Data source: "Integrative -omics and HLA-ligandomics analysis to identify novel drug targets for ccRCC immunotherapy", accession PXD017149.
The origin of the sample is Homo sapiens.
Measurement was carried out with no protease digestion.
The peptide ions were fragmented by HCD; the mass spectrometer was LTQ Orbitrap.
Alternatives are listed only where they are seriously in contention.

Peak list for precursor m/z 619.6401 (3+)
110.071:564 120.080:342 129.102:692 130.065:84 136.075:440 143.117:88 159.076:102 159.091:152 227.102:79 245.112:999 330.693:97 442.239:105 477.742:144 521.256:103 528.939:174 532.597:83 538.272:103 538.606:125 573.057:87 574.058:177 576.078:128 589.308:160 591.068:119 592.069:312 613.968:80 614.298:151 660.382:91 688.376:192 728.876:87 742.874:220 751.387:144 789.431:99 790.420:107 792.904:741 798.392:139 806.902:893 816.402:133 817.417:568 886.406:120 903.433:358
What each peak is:
m/z 245.112: y(2)+
m/z 816.402: y(7)+
m/z 903.433: y(8)+
m/z 442.239: b(4)+
m/z 589.308: b(5)+
m/z 688.376: b(6)+
m/z 817.417: b(7)+
m/z 477.742: b(8)++
m/z 521.256: b(9)++
m/z 742.874: b(13)++
m/z 806.902: b(14)++
m/z 227.102: y(2)-H2O+
m/z 798.392: y(7)-H2O+
m/z 886.406: y(8)-NH3+
m/z 143.117: a(2)+
m/z 660.382: a(6)+
m/z 613.968: precursor-NH3+++
m/z 159.076: int SA
m/z 110.071: Imm-H
m/z 120.080: Imm-F
m/z 614.298: precursor-NH3+++ 13C
Putative peptide: GIRDFVEHSARLCQPE
Match probability: 99%
Share of listed intensity explained: 59% | Cleavages seen: 8 of 15 | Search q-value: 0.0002 | Protein: Phosphoenolpyruvate carboxykinase [GTP], mitochondrial (PCK2, Q16822) | Position in protein: 43-58 | Taxon: Homo sapiens | Order not fixed by the main ion series: G1-D4, A10-C13, P15-E16